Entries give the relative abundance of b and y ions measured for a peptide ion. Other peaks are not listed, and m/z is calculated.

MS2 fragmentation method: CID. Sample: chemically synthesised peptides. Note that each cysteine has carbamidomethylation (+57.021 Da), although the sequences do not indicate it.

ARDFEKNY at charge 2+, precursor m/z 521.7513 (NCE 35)
    182.081|3 "y1"
    228.146|3 "b2"
    245.624|1 "b4^2"
    296.124|16 "y2"
    343.172|8 "b3"
    374.193|10 "b6^2"
    408.182|1 "y6^2"
    424.219|9 "y3"
    431.214|71 "b7^2"
    490.241|16 "b4"
    619.283|35 "b5"
    700.330|6 "y5"
    747.378|100 "b6"
    815.357|4 "y6"
    861.421|2 "b7"

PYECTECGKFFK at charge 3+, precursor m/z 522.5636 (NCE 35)
    147.113|2 "y1"
    261.123|12 "b2"
    285.176|2 "y4^2"
    294.181|4 "y2"
    313.687|1 "y5^2"
    390.166|9 "b3"
    393.702|20 "y6^2"
    441.250|8 "y3"
    458.223|5 "y7^2"
    508.747|6 "y8^2"
    550.197|5 "b4"
    563.221|2 "b9^2"
    569.345|4 "y4"
    588.762|18 "y9^2"
    626.366|11 "y5"
    636.755|4 "b10^2"
    651.244|5 "b5"
    653.284|97 "y10^2"
    710.289|5 "b11^2"
    734.815|100 "y11^2"
    780.287|7 "b6"
    786.397|19 "y6"
    915.439|3 "y7"
    1016.487|3 "y8"
    1125.434|2 "b9"
    1176.518|1 "y9"

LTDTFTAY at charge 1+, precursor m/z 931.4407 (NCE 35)
    330.166|1 "b3"
    431.214|5 "b4"
    501.234|5 "y4"
    578.282|23 "b5"
    602.282|3 "y5"
    679.330|23 "b6"
    717.309|1 "y6"
    750.367|100 "b7"
    818.357|1 "y7"

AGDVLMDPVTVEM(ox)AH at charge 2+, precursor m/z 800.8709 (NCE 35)
    244.093|4 "b3"
    343.161|8 "b4"
    374.149|3 "y3"
    456.245|23 "b5"
    503.192|14 "y4"
    573.252|1 "y10^2"
    587.286|28 "b6"
    602.260|9 "y5"
    629.794|10 "y11^2"
    679.328|6 "y12^2"
    702.313|45 "b7"
    703.308|41 "y6"
    736.842|2 "y13^2"
    765.352|1 "y14^2"
    898.434|21 "b9"
    899.429|100 "y8"
    999.482|15 "b10"
    1014.456|80 "y9"
    1098.550|11 "b11"
    1145.497|79 "y10"
    1227.593|3 "b12"
    1258.581|34 "y11"
    1374.628|2 "b13"
    1445.665|3 "b14"

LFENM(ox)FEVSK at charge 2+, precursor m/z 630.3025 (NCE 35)
    234.145|16 "y2"
    261.160|19 "b2"
    333.213|12 "y3"
    378.683|1 "y6^2"
    390.202|6 "b3"
    462.256|9 "y4"
    500.226|12 "y8^2"
    504.245|3 "b4"
    573.760|45 "y9^2"
    609.324|22 "y5"
    651.281|4 "b5"
    756.360|9 "y6"
    798.349|3 "b6"
    870.403|46 "y7"
    927.392|8 "b7"
    999.445|100 "y8"
    1026.460|13 "b8"
    1113.492|5 "b9"
    1146.514|5 "y9"

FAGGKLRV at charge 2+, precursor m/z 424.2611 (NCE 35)
    219.113|23 "b2"
    258.187|3 "y4^2"
    274.187|5 "y2"
    276.134|4 "b3"
    286.698|3 "y5^2"
    315.208|100 "y6^2"
    333.156|3 "b4"
    350.727|57 "y7^2"
    365.722|19 "b7^2"
    387.271|19 "y3"
    461.251|3 "b5"
    515.366|6 "y4"
    572.388|10 "y5"
    574.335|2 "b6"
    629.409|82 "y6"
    700.446|7 "y7"
    730.436|1 "b7"

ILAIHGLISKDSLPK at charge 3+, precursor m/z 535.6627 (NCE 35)
    227.175|6 "b2"
    244.166|2 "y2"
    298.213|3 "b3"
    444.282|3 "y4"
    523.840|1 "b10^2"
    529.316|5 "y10^2"
    559.309|1 "y5"
    581.353|3 "b11^2"
    597.846|15 "y11^2"
    605.377|2 "b6"
    654.388|12 "y12^2"
    681.411|3 "b13^2"
    689.906|100 "y13^2"
    746.448|17 "y14^2"
    774.436|2 "y7"

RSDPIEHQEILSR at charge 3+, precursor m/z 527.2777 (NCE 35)
    175.119|3 "y1"
    244.140|2 "b2"
    262.151|6 "y2"
    359.167|98 "b3"
    373.214|2 "y6^2"
    375.235|11 "y3"
    418.206|31 "b7^2"
    441.743|44 "y7^2"
    456.220|7 "b4"
    482.236|42 "b8^2"
    488.319|24 "y4"
    506.265|9 "y8^2"
    546.757|14 "b9^2"
    562.807|2 "y9^2"
    569.304|15 "b5"
    603.299|17 "b10^2"
    611.333|100 "y10^2"
    617.362|46 "y5"
    659.841|7 "b11^2"
    668.846|3 "y11^2"
    698.347|42 "b6"
    703.357|4 "b12^2"
    712.362|2 "y12^2"
    745.420|40 "y6"
    835.406|13 "b7"
    882.479|11 "y7"
    1011.522|6 "y8"